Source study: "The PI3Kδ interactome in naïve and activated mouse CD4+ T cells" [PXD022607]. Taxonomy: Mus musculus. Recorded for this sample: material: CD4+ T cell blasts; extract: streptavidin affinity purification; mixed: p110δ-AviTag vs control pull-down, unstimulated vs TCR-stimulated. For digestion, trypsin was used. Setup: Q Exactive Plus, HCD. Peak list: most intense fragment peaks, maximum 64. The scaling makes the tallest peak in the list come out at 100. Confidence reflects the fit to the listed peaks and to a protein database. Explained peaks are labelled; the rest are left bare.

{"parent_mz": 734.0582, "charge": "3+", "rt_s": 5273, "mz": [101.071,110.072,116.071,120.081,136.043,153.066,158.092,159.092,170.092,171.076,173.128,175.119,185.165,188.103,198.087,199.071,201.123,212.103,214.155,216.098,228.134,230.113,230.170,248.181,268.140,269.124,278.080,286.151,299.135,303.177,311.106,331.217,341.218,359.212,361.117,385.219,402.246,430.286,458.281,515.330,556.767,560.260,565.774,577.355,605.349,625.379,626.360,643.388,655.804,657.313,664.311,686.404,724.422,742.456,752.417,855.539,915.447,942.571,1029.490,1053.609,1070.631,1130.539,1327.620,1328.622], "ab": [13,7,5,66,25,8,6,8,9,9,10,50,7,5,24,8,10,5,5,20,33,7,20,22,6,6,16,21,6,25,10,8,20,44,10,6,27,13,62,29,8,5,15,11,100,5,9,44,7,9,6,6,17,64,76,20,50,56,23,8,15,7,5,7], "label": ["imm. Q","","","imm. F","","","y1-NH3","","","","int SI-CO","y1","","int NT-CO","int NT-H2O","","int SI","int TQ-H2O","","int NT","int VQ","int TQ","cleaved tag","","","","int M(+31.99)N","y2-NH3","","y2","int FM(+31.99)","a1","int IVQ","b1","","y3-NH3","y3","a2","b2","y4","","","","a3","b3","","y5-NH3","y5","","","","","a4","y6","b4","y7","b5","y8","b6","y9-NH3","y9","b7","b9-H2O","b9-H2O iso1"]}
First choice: (+229.16)-EVFFM(+31.99)NTQSIVQLVQR
Reliability: fairly high, 90%
Elemental formula: C95[13C]4H159N24[15N]O29S | Order not shown by the fragments: none